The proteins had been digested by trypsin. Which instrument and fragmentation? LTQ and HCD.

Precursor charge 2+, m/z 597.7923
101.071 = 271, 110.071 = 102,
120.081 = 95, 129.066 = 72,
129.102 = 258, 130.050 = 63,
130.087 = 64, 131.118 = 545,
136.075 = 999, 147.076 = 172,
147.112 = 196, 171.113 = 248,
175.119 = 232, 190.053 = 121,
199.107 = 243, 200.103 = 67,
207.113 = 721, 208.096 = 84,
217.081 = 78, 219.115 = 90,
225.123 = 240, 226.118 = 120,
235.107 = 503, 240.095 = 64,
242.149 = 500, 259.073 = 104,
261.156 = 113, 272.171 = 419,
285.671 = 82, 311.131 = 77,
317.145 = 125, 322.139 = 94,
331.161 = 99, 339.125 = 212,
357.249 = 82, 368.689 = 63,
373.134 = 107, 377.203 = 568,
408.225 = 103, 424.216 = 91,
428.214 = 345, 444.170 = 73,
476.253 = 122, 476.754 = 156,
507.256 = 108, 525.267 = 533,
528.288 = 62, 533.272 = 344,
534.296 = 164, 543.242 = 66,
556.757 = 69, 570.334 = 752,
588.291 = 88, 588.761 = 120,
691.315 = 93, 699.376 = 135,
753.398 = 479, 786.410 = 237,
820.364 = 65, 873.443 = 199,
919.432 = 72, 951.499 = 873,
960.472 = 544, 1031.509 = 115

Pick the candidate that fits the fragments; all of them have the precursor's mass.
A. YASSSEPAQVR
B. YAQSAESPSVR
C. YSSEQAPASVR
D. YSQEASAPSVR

Option: A; peptide: YASSSEPAQVR. The b and y ion matches total 10 for A, 4 for B, 2 for C and 2 for D.

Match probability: 99%
Peaks accounted for:
101.071	imm. Q
136.075	imm. Y
175.119	y1
207.113	a2
235.107	b2
285.671	y5^2
322.139	b3
428.214	y8-H2O^2
507.256	y10-H2O^2
570.334	y5
699.376	y6
786.410	y7
873.443	y8
960.472	y9
1031.509	y10